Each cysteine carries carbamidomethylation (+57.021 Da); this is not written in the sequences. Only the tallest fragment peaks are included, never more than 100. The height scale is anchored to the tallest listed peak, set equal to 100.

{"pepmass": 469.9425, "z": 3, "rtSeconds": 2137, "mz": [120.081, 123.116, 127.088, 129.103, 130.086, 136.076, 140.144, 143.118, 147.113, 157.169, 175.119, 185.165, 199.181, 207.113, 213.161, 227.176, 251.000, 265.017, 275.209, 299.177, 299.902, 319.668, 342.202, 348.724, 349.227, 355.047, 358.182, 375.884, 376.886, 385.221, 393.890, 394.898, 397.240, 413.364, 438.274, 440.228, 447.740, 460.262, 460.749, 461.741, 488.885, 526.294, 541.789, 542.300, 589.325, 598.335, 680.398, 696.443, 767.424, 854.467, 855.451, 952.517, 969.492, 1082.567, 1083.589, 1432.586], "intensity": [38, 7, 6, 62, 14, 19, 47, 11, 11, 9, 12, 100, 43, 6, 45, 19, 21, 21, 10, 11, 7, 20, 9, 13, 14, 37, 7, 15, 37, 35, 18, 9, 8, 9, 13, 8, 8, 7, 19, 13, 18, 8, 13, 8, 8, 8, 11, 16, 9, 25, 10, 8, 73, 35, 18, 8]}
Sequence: IVLLDSSLEYKK
Probability correct: 99%
Chemical formula: C65H110N14O20; Calculated mass: 1406.8021 Da; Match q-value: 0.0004; Protein's organism: Homo sapiens; Neutral mass: 1406.806 Da; Stretches of unproven order: I1-V2, L8-E9
Assigned peaks: 147.113 -> y1, 275.209 -> y2, 438.274 -> y3, 680.398 -> y5, 767.424 -> y6, 854.467 -> y7, 969.492 -> y8, 1082.567 -> y9, 541.789 -> y9^2, 598.335 -> y10^2, 213.161 -> b2, 129.103 -> y1-H2O, 130.086 -> y1-NH3, 589.325 -> y10-H2O^2, 185.165 -> a2, 342.202 -> int(LLD), 136.076 -> immonium Y

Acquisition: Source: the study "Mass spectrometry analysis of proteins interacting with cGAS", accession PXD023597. The sample was obtained from Homo sapiens. Sample conditions: strain: HEK293A; material: cell lysate immunoprecipitate; extract: S-protein agarose pull-down, SDS-PAGE gel slices, trypsin digest. The peptides come from proteins digested with trypsin. Run on LTQ Orbitrap Elite, fragmented with HCD.